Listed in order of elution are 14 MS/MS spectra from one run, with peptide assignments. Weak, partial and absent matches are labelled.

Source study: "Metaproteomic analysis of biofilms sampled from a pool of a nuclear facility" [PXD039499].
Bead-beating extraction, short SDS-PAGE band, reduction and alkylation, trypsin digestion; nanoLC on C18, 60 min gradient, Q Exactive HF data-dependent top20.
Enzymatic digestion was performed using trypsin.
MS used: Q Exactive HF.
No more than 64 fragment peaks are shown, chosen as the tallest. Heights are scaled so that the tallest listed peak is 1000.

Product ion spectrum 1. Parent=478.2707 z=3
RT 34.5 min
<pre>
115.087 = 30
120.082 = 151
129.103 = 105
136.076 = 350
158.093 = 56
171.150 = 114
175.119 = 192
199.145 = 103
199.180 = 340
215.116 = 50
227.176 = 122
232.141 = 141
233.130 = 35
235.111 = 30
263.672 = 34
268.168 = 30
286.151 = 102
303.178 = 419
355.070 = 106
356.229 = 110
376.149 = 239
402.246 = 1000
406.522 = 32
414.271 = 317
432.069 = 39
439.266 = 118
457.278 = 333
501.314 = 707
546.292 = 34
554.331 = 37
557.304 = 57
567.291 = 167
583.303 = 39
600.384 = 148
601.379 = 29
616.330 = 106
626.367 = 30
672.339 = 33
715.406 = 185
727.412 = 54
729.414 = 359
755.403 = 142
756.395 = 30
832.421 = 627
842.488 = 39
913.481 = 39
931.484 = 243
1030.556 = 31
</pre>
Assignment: KGVATPYDVVVAGR via the M+1 peak, 0.99
Mods: none
Monoisotopic mass: 1430.7882 Da
Explained intensity: 69%
Bonds covered: 10 of 13
Neutral mass: 1431.790 Da (M+1 peak)
Annotated peaks:
* 136.076 = imm Y
* 158.093 = y1-NH3
* 171.150 = internal VV-CO
* 175.119 = y1
* 199.145 = internal VV
* 215.116 = y2-NH3
* 232.141 = y2
* 268.168 = b3-NH3
* 286.151 = y3-NH3
* 303.178 = y3
* 356.229 = b4
* 376.149 = internal PYD
* 402.246 = y4
* 439.266 = b5-H2O
* 457.278 = b5
* 501.314 = y5
* 554.331 = b6
* 600.384 = y6
* 715.406 = y7
* 832.421 = b8
* 913.481 = b9-H2O
* 931.484 = b9
* 1030.556 = b10

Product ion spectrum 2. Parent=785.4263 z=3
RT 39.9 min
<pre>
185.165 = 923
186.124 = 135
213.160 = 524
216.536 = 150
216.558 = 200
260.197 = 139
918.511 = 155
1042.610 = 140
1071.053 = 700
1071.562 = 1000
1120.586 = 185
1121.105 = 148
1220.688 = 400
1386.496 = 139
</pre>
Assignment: IVGSYADELGKPSKTETFVAIK via the M+1 peak, 0.60 / another sequence or form, 0.40
Neutral mass: 2353.257 Da (M+1 peak)
Annotated peaks:
* 185.165 = a2
* 186.124 = internal GK
* 213.160 = b2
* 260.197 = y2
* 1071.053 = y20²⁺
* 1071.562 = y20²⁺ M+1
* 1120.586 = y21²⁺
* 1220.688 = y11

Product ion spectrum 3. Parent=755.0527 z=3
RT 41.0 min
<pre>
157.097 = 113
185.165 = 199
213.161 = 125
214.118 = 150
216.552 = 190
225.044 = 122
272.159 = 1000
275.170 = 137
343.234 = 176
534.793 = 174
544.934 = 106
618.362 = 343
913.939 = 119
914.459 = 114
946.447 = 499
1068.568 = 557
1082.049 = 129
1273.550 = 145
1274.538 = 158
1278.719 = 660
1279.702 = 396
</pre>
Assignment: VGGAAYEAAGHPLPPETLEVAGR via the M+1 peak, 0.60 / another sequence or form, 0.40
Neutral mass: 2262.136 Da (M+1 peak)
Annotated peaks:
* 157.097 = b2
* 214.118 = b3
* 534.793 = y10²⁺
* 1068.568 = y10
* 1082.049 = y22²⁺
* 1278.719 = y12

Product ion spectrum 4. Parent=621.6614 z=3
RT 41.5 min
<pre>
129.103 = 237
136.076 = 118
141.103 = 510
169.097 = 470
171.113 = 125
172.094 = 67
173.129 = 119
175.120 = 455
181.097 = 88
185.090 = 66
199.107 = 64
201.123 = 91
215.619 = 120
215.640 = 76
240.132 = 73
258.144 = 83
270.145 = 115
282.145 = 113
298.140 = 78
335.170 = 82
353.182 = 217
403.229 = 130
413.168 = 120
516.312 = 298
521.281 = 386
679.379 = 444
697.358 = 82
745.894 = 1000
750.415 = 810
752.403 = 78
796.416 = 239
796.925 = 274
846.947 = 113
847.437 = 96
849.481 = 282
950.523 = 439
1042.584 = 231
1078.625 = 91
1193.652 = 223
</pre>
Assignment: APTTPAEDKTVAYIIDR via the M+2 peak, 0.99
Mods: none
Monoisotopic mass: 1859.9629 Da
Explained intensity: 76%
Bonds covered: 12 of 16
Neutral mass: 1861.962 Da (M+2 peak)
Annotated peaks:
* 136.076 = imm Y
* 141.103 = a2
* 169.097 = b2
* 171.113 = internal VA
* 173.129 = internal TV-CO
* 175.120 = y1
* 181.097 = internal PT-H2O
* 199.107 = internal PT
* 201.123 = internal TV
* 270.145 = b3
* 298.140 = internal PAE
* 353.182 = b4-H2O
* 403.229 = y3
* 413.168 = internal PAED
* 516.312 = y4
* 679.379 = y5
* 745.894 = y13²⁺
* 750.415 = y6
* 796.416 = y14²⁺
* 846.947 = y15²⁺
* 849.481 = y7
* 950.523 = y8
* 1078.625 = y9
* 1193.652 = y10

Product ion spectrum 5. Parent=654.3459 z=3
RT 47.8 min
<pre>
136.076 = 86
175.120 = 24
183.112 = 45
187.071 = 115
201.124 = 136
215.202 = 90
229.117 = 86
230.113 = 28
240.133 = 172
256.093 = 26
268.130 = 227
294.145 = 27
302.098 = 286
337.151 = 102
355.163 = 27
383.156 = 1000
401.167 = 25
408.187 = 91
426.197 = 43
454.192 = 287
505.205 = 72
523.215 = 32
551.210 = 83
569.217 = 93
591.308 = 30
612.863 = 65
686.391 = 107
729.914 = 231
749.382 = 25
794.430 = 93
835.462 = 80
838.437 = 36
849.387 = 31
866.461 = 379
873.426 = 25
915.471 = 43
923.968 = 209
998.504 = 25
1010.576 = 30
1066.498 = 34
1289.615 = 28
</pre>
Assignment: LDGSESFTIQNVAGLRPR via the M+1 peak, 0.90
Mods: none
Monoisotopic mass: 1959.0174 Da
Explained intensity: 35%
Bonds covered: 8 of 17
Neutral mass: 1960.016 Da (M+1 peak)
Annotated peaks:
* 175.120 = y1
* 201.124 = a2
* 229.117 = b2
* 268.130 = b3-H2O
* 355.163 = b4-H2O
* 612.863 = y11²⁺
* 686.391 = y12²⁺
* 729.914 = y13²⁺
* 794.430 = y14²⁺
* 866.461 = y16²⁺
* 915.471 = y17-NH3²⁺
* 923.968 = y17²⁺
* 1010.576 = y9

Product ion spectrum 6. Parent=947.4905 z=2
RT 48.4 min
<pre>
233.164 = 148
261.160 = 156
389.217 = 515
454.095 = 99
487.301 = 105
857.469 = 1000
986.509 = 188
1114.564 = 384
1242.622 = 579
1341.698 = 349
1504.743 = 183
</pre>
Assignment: FIQYVQQEPMAAAQLR via the M+1 peak, 0.99
Mods: none
Monoisotopic mass: 1891.9615 Da
Explained intensity: 97%
Bonds covered: 8 of 15
Neutral mass: 1892.966 Da (M+1 peak)
Annotated peaks:
* 233.164 = a2
* 261.160 = b2
* 389.217 = b3
* 487.301 = y4
* 857.469 = y8
* 986.509 = y9
* 1114.564 = y10
* 1242.622 = y11
* 1341.698 = y12
* 1504.743 = y13

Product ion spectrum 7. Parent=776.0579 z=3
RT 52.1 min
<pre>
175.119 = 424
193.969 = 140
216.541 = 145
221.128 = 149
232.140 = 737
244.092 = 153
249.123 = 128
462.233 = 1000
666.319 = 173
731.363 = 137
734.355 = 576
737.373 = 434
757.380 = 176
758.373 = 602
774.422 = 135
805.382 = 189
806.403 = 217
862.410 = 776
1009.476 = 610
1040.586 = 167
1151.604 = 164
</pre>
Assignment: DQTKPVTLNATFFGAGTNPMSK via the M+1 peak, 0.90
Mods: none
Monoisotopic mass: 2324.1471 Da
Explained intensity: 52%
Bonds covered: 6 of 21
Neutral mass: 2325.152 Da (M+1 peak)
Annotated peaks:
* 221.128 = internal TF-CO
* 244.092 = b2
* 249.123 = internal TF
* 462.233 = y4
* 734.355 = y7
* 805.382 = y8
* 862.410 = y9
* 1009.476 = y10
* 1151.604 = b11-H2O

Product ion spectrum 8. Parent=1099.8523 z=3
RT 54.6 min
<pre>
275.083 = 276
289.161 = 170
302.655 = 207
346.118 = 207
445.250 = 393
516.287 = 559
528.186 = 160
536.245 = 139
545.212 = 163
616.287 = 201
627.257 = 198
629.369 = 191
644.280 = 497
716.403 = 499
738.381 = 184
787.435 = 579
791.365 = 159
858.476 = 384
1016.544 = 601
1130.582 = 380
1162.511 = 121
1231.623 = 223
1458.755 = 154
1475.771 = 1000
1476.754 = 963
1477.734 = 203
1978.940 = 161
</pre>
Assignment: NC[Carbamidomethyl]AAAGVPTTQTFN[Deamidated]GTTEPFTNGTAASIAGVNR, 0.90
Mods: carbamidomethylation on C2 and deamidation on N14
Monoisotopic mass: 3296.5368 Da
Explained intensity: 67%
Bonds covered: 16 of 32
Neutral mass: 3296.535 Da
Annotated peaks:
* 275.083 = b2
* 289.161 = y2
* 346.118 = b3
* 445.250 = y4
* 516.287 = y5
* 528.186 = b6-NH3
* 545.212 = b6
* 616.287 = a7
* 627.257 = b7-NH3
* 629.369 = y6
* 644.280 = b7
* 716.403 = y7
* 738.381 = y15²⁺
* 787.435 = y8
* 858.476 = y9
* 1016.544 = y11
* 1130.582 = y12
* 1231.623 = y13
* 1978.940 = y20

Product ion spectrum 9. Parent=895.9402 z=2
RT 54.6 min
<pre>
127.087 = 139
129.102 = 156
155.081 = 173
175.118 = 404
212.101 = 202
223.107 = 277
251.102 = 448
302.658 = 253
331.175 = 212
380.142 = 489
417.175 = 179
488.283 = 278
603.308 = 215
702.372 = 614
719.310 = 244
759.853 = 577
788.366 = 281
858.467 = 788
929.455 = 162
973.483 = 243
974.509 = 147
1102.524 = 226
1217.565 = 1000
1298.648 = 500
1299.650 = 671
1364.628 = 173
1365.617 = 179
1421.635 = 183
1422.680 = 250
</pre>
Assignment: ITGPGFDEDGVVDAIER via the M+1 peak, 0.99
Mods: none
Monoisotopic mass: 1788.8530 Da
Explained intensity: 59%
Bonds covered: 12 of 16
Neutral mass: 1789.866 Da (M+1 peak)
Annotated peaks:
* 127.087 = internal GP-CO
* 155.081 = internal GP
* 175.118 = y1
* 212.101 = internal GPG
* 417.175 = internal PGFD
* 488.283 = y4
* 603.308 = y5
* 702.372 = y6
* 759.853 = y14²⁺
* 788.366 = y15²⁺
* 858.467 = y8
* 973.483 = y9
* 1102.524 = y10
* 1217.565 = y11
* 1364.628 = y12
* 1421.635 = y13

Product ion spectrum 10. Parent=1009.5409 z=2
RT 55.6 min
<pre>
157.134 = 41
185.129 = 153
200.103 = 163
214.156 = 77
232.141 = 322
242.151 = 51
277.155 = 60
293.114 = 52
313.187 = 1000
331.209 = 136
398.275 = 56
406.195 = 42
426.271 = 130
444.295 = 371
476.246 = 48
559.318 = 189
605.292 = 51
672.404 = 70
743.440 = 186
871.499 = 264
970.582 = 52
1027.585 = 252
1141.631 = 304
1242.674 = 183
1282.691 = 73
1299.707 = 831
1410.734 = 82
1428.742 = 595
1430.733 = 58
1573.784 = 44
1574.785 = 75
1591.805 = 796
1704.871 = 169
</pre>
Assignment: IAQIYEGTNGVQALDLVGR via the M+1 peak, 0.99
Mods: none
Monoisotopic mass: 2016.0640 Da
Explained intensity: 94%
Bonds covered: 15 of 18
Neutral mass: 2017.067 Da (M+1 peak)
Annotated peaks:
* 157.134 = a2
* 185.129 = b2
* 200.103 = internal AQ
* 214.156 = internal QI-CO
* 232.141 = y2
* 242.151 = internal QI
* 277.155 = internal IY
* 293.114 = internal YE
* 313.187 = b3
* 331.209 = y3
* 398.275 = a4
* 406.195 = internal IYE
* 426.271 = b4
* 444.295 = y4
* 559.318 = y5
* 672.404 = y6
* 743.440 = y7
* 871.499 = y8
* 1027.585 = y10
* 1141.631 = y11
* 1242.674 = y12
* 1299.707 = y13
* 1410.734 = y14-H2O
* 1428.742 = y14
* 1573.784 = b15
* 1574.785 = y15-NH3
* 1591.805 = y15

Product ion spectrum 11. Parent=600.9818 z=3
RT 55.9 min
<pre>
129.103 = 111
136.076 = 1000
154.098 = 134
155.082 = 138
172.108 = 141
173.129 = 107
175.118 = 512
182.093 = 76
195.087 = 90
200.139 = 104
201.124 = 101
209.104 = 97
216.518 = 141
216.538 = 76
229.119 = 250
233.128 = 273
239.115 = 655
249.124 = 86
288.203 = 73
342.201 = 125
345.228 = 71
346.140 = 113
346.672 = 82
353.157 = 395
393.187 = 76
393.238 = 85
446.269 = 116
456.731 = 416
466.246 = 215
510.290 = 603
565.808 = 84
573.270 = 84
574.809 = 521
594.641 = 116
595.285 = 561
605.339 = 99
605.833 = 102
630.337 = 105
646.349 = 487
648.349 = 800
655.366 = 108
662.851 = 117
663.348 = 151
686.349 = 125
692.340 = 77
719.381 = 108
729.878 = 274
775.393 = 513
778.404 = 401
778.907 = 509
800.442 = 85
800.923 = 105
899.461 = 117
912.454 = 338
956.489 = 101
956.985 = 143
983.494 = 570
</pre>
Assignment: QAYLDLIAHEAETAVR via the M+1 peak, 0.99
Mods: none
Monoisotopic mass: 1798.9214 Da
Explained intensity: 41%
Bonds covered: 11 of 15
Neutral mass: 1799.924 Da (M+1 peak)
Annotated peaks:
* 136.076 = imm Y
* 172.108 = a2
* 175.118 = y1
* 182.093 = b2-H2O
* 342.201 = internal LDL
* 345.228 = y3
* 346.140 = b3-NH3
* 446.269 = y4
* 456.731 = y8²⁺
* 573.270 = b5-H2O
* 594.641 = precursor-H2O³⁺
* 605.339 = y11²⁺
* 646.349 = y6
* 662.851 = y12²⁺
* 663.348 = y12²⁺ M+1
* 686.349 = b6-H2O
* 719.381 = y13²⁺
* 775.393 = y7
* 800.923 = y14²⁺
* 912.454 = y8
* 983.494 = y9

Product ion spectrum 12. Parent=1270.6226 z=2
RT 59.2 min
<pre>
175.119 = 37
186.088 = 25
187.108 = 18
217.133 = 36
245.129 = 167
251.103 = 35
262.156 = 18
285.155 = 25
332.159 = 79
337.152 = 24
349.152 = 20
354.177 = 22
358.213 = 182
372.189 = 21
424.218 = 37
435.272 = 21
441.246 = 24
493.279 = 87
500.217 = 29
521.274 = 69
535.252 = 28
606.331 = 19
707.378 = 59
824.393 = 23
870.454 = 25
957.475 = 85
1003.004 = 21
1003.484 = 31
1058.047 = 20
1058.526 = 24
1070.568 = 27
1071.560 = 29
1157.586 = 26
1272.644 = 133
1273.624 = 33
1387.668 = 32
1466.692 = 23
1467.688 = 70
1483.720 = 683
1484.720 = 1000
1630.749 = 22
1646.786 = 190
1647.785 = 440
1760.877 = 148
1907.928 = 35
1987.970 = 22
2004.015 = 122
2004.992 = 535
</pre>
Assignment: YSVGQPFLYPDN[Deamidated]SLSYTGNFLR via the M+1 peak, 0.90
Mods: deamidation on N12
Monoisotopic mass: 2538.2067 Da
Explained intensity: 71%
Bonds covered: 16 of 21
Neutral mass: 2539.231 Da (M+1 peak)
Annotated peaks:
* 175.119 = y1
* 186.088 = internal GQ
* 187.108 = internal SV
* 217.133 = internal PF-CO
* 245.129 = internal PF
* 251.103 = b2
* 285.155 = internal VGQ
* 332.159 = b3-H2O
* 358.213 = internal PFL
* 372.189 = internal SVGQ
* 435.272 = y3
* 535.252 = b5
* 606.331 = y5
* 707.378 = y6
* 824.393 = y14²⁺
* 870.454 = y7
* 957.475 = y8
* 1003.004 = y17²⁺
* 1058.526 = y18-NH3²⁺
* 1070.568 = y9
* 1157.586 = y10
* 1272.644 = y11
* 1387.668 = y12
* 1466.692 = y13-H2O
* 1467.688 = y13-NH3
* 1484.720 = y13
* 1630.749 = y14-NH3
* 1647.785 = y14
* 1760.877 = y15
* 1907.928 = y16
* 1987.970 = y17-NH3
* 2004.992 = y17

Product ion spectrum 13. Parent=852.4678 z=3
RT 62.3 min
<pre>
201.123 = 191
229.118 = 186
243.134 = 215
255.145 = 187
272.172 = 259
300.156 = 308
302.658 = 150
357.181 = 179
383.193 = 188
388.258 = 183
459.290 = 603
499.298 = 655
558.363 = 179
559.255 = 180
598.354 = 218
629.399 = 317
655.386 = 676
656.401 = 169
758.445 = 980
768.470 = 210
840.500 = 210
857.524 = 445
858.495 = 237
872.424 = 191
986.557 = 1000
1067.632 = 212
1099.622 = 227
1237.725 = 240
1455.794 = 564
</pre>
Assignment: IGETVEEVLKGDLAIEVEAVAQLK via the M+2 peak, 0.90
Mods: none
Monoisotopic mass: 2552.3949 Da
Explained intensity: 60%
Bonds covered: 10 of 23
Neutral mass: 2554.382 Da (M+2 peak)
Annotated peaks:
* 201.123 = internal TV
* 229.118 = internal VE
* 243.134 = internal IE
* 300.156 = b3
* 357.181 = internal GDLA
* 383.193 = b4-H2O
* 388.258 = y3
* 459.290 = y4
* 558.363 = y5
* 629.399 = y6
* 758.445 = y7
* 857.524 = y8
* 986.557 = y9
* 1099.622 = y10
* 1455.794 = y14

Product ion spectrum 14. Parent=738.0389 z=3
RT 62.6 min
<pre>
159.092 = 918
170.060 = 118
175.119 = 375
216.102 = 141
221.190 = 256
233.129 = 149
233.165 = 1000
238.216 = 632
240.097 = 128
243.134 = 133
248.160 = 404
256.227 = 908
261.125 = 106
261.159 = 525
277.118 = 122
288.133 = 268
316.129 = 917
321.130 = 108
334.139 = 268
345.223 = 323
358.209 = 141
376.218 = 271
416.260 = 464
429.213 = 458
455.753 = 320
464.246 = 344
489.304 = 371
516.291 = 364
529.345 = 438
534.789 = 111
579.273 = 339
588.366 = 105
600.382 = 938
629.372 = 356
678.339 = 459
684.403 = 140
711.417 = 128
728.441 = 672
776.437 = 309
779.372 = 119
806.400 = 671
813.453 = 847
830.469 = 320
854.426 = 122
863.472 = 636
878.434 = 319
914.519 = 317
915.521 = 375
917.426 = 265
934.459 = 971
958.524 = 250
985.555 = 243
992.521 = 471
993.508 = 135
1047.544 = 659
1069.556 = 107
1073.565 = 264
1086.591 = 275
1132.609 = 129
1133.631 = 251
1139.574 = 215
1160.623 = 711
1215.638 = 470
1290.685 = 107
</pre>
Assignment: ADFLNDSDTVFAWQALAGIR via the M+2 peak, 0.98
Mods: none
Monoisotopic mass: 2209.0804 Da
Explained intensity: 29%
Bonds covered: 9 of 19
Neutral mass: 2211.095 Da (M+2 peak)
Annotated peaks:
* 159.092 = imm W
* 175.119 = y1
* 316.129 = b3-H2O
* 334.139 = b3
* 345.223 = y3
* 416.260 = y4
* 429.213 = b4-H2O
* 529.345 = y5
* 600.382 = y6
* 711.417 = y7-NH3
* 728.441 = y7
* 914.519 = y8
* 915.521 = y8 M+1
* 985.555 = y9